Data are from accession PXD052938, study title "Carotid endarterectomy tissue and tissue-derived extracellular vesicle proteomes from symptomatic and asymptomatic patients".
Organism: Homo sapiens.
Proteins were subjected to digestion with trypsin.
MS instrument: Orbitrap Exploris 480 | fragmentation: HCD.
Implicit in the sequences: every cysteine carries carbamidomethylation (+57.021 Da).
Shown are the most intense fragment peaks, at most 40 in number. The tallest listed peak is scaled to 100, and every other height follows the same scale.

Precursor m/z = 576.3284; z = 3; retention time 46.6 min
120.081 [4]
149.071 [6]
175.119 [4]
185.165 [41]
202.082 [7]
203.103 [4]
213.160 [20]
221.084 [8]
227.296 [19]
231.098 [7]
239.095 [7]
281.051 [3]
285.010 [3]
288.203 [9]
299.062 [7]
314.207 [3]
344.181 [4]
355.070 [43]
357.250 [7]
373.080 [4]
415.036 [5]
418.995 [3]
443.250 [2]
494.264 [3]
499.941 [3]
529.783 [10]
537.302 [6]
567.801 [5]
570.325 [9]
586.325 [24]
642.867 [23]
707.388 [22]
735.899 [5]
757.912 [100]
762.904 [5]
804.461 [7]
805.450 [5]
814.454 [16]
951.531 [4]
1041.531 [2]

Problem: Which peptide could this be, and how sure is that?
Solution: VLTEIIASRTPEELR (confidence 0.99)

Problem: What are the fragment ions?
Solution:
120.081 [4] [none]
149.071 [6] [none]
175.119 [4] [y1]
185.165 [41] [a2]
202.082 [7] [none]
203.103 [4] [TE-CO internal]
213.160 [20] [b2]
221.084 [8] [none]
227.296 [19] [none]
231.098 [7] [TE internal]
239.095 [7] [none]
281.051 [3] [none]
285.010 [3] [none]
288.203 [9] [y2]
299.062 [7] [none]
314.207 [3] [b3]
344.181 [4] [LTE internal]
355.070 [43] [none]
357.250 [7] [none]
373.080 [4] [none]
415.036 [5] [none]
418.995 [3] [none]
443.250 [2] [b4]
494.264 [3] [y8^2]
499.941 [3] [none]
529.783 [10] [y9^2]
537.302 [6] [none]
567.801 [5] [none]
570.325 [9] [precursor-H2O^3]
586.325 [24] [y10^2]
642.867 [23] [y11^2]
707.388 [22] [y12^2]
735.899 [5] [none]
757.912 [100] [y13^2]
762.904 [5] [none]
804.461 [7] [none]
805.450 [5] [y14-H2O^2]
814.454 [16] [y14^2]
951.531 [4] [none]
1041.531 [2] [y9-NH3]

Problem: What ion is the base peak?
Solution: The peak at m/z 757.912 comes from y13^2, that is, the last 13 residues (TEIIASRTPEELR), charge 2+.

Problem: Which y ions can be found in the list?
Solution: y1, y2, y8, y9, y10, y11, y12, y13 and y14.

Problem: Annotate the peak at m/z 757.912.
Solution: That's y13^2 at m/z 757.912, in other words the last 13 residues (TEIIASRTPEELR), charge 2+.